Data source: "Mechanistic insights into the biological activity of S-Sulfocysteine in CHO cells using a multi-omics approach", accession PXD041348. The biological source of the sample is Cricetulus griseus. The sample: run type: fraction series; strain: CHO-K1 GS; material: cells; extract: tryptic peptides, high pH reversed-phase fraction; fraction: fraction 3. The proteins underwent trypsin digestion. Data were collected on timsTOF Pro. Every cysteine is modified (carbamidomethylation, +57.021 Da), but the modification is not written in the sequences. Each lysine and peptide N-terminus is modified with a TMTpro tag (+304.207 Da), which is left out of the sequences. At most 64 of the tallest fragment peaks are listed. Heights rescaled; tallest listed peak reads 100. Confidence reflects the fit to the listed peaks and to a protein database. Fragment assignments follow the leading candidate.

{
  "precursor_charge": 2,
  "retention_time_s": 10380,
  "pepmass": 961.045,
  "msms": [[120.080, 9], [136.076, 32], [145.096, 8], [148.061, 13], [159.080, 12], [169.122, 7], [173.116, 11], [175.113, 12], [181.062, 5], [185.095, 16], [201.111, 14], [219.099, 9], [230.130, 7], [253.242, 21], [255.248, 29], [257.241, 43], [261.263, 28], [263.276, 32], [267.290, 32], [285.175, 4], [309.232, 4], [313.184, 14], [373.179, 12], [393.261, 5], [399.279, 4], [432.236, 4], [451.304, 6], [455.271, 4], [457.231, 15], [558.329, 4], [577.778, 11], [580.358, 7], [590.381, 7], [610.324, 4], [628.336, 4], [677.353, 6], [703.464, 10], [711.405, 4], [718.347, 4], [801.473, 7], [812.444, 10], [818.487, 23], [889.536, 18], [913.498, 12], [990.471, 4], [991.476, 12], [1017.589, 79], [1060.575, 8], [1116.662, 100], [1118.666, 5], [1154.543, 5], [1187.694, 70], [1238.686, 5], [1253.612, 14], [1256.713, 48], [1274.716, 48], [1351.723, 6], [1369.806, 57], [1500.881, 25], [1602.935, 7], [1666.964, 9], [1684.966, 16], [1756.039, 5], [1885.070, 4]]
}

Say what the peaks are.
148.061 (y1), 219.099 (y2), 590.381 (b3), 703.464 (b4), 818.487 (b5), 889.536 (b6), 1017.589 (b8), 1116.662 (b9), 1187.694 (b10), 1256.713 (b11-H2O), 1274.716 (b11), 1369.806 (b12-H2O), 1500.881 (b13), 1684.966 (b15-H2O), 1756.039 (b16-H2O)

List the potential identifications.
TALLDAAGVASLLTTAE
ID confidence: secure

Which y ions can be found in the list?
y1 and y2.